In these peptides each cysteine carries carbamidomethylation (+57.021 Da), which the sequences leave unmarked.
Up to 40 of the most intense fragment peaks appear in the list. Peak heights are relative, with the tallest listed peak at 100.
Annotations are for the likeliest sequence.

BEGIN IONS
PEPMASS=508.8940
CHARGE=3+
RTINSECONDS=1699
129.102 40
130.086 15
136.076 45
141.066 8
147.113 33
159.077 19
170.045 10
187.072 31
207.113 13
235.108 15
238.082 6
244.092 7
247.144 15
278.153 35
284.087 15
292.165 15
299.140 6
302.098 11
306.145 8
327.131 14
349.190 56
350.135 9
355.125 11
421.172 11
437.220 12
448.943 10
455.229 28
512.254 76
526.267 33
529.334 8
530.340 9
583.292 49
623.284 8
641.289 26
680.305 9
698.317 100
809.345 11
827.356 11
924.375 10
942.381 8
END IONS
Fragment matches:
- y1-H2O, 129.102
- y1-NH3, 130.086
- immonium Y, 136.076
- y1, 147.113
- int. AD-CO, 159.077
- int. AD, 187.072
- int. YA-CO, 207.113
- int. YA, 235.108
- int. ADG, 244.092
- y2, 278.153
- int. DGE-H2O, 284.087
- b2, 292.165
- int. DGE, 302.098
- int. AYA, 306.145
- y3, 349.190
- int. YAD, 350.135
- int. DAYA, 421.172
- b3-H2O, 437.220
- b3, 455.229
- y4, 512.254
- b4, 526.267
- y5, 583.292
- b5-H2O, 623.284
- b5, 641.289
- b6-H2O, 680.305
- b6, 698.317
- b7-H2O, 809.345
- b7, 827.356
- b8-H2O, 924.375
- b8, 942.381
Possible peptides:
1) KYYADGEDAYAMK [99%]
Mods: none | Formula: C68H97N15O23S | Calculated mass: 1523.6602 Da | Matched intensity: 89% | Observed mass: 1523.660 Da | Order not shown by the fragments: K1-Y2

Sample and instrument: The sample comes from Homo sapiens. For these spectra the fragmentation method was HCD.